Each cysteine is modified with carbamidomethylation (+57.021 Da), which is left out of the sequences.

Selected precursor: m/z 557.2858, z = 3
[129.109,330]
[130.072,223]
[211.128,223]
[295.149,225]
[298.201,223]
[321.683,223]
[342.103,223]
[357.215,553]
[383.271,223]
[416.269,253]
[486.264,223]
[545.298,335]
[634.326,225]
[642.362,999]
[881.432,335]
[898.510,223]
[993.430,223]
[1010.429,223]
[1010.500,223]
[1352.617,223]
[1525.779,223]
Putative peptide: EAVEKLDNEPEIQR [toss-up]
What each peak is: y3 +IQR (416.269); y4 +E (545.298); y5 +P (642.362); y5^2 (321.683); b8-18 (881.432); VEK internal (357.215)

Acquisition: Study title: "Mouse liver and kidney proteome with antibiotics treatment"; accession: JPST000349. Species: Mus musculus. Sample conditions: material: liver. Proteins were digested with trypsin. Tandem mass spectra were obtained on TripleTOF 5600.